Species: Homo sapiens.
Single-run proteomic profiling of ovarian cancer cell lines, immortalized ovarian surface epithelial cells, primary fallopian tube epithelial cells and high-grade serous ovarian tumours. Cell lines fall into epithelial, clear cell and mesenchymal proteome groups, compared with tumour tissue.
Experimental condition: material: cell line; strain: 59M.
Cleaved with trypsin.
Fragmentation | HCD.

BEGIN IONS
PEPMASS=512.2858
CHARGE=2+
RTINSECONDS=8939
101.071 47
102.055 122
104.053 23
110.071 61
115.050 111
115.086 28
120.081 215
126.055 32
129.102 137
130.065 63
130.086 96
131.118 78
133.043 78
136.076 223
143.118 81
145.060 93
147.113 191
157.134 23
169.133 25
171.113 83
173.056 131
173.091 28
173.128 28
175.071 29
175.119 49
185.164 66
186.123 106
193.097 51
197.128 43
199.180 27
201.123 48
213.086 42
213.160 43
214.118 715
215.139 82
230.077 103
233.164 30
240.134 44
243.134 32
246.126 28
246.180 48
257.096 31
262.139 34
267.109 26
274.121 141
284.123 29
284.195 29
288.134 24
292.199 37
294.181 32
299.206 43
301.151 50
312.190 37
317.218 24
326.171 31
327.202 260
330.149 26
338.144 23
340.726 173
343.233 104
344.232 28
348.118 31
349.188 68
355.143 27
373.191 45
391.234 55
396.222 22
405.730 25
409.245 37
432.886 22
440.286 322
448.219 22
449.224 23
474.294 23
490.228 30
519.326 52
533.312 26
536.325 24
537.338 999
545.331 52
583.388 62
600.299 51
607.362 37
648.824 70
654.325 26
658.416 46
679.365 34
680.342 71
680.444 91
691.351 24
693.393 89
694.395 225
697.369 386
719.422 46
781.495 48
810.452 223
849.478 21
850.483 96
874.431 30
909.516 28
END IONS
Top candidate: [Carbamyl]-AVLC[Carbamidomethyl]PPPVK
P(correct): 0.99
PTMs: carbamylation on the N-terminus and carbamidomethylation on C4 | Formula: C46H78N12O12S | Monoisotopic mass: 1022.5583 Da | Intensity explained: 54% | Precursor neutral mass: 1022.557 Da | Order not fixed by the main ion series: none
Annotation:
* 115.050 = b1
* 129.102 = y1-H2O
* 130.086 = y1-NH3
* 133.043 = imm. C(cam)
* 147.113 = y1
* 169.133 = int PV-CO
* 185.164 = int VL-CO
* 186.123 = a2
* 197.128 = int PV
* 213.160 = int VL
* 214.118 = b2
* 246.126 = int LC[Carbamidomethyl]-CO
* 246.180 = y2
* 274.121 = int LC[Carbamidomethyl]
* 294.181 = int PPV
* 299.206 = a3
* 327.202 = b3
* 343.233 = y3
* 349.188 = y6²⁺
* 355.143 = int C[Carbamidomethyl]PP
* 373.191 = int VLC[Carbamidomethyl]
* 391.234 = int PPPV
* 405.730 = y7²⁺
* 440.286 = y4
* 537.338 = y5
* 680.342 = y6-NH3
* 697.369 = y6
* 810.452 = y7
* 909.516 = y8